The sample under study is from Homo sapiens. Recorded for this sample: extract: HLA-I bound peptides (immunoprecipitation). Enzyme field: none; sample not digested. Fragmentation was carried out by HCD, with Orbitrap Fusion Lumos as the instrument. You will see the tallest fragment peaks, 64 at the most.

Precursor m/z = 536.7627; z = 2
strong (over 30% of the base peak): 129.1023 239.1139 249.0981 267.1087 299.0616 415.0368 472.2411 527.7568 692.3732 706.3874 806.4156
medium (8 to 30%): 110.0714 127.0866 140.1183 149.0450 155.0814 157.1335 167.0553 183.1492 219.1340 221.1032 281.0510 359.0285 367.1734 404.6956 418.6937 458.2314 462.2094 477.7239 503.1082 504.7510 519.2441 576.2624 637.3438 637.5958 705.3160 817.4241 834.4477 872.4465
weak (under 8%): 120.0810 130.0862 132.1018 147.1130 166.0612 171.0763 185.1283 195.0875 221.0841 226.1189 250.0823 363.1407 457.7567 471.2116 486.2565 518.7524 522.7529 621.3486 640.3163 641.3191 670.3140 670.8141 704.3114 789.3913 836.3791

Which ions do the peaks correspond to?
132.1018 is y1; 219.1340 is y2; 692.3732 is y6; 806.4156 is y7; 472.2411 is y8²⁺; 267.1087 is b2; 471.2116 is b8²⁺; 789.3913 is y7-NH3; 249.0981 is b2-H2O; 363.1407 is b3-H2O; 576.2624 is b5-H2O; 836.3791 is b7-H2O; 418.6937 is b7-H2O²⁺; 462.2094 is b8-H2O²⁺; 239.1139 is a2; 527.7568 is prec-H2O²⁺; 110.0714 is imm(H)

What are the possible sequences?
EHNGRPYSL (prob. 99%)

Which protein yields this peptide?
1,4-alpha-glucan-branching enzyme (GBE1, Q04446), residues 675 to 683.

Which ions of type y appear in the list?
y1, y2, y6, y7 and y8.